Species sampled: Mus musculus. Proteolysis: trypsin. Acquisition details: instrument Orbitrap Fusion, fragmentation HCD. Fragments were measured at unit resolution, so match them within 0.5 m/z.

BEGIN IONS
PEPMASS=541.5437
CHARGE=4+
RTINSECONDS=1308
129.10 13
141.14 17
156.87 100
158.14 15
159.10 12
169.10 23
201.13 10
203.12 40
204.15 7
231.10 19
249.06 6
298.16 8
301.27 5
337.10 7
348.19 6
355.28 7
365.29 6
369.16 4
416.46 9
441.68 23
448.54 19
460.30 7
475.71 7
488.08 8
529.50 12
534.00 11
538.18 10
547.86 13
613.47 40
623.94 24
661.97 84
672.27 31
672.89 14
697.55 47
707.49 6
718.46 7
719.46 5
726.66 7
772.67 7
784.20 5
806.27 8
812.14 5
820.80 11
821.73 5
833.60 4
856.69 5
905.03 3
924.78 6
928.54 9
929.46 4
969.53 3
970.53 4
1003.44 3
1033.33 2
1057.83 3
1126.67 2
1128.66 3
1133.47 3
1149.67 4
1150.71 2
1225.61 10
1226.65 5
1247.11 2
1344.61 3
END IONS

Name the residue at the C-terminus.
The residue is lysine (K).

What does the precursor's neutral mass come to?
It comes to 2162.146 Da, via (m/z − 1.00728) × 4.

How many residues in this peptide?
The peptide is 22 residues long.

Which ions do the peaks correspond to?
249.06 is y5^2 | 348.19 is y7^2 | 1149.67 is y11 | 623.94 is y12^2 | 416.46 is y12^3 | 672.27 is y13^2 | 448.54 is y13^3 | 772.67 is y15^2 | 820.80 is y16^2 | 856.69 is y17^2 | 129.10 is y1-H2O | 201.13 is y2-NH3 | 141.14 is b2-H2O | 1150.71 is y11 13C

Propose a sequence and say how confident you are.
ASPVPAPAEPPPQKTPTAAHAK (99%)

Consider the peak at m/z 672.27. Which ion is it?
Ion: y13^2. m/z: 672.27. Corresponds to the last 13 residues (PPPQKTPTAAHAK), charge 2+.

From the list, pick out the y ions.
y5, y7, y11, y12, y13, y15, y16 and y17.

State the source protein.
Protein piccolo (Pclo, Q9QYX7), residues 1072 to 1093.

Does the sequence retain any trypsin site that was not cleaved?
n = 1; after K14.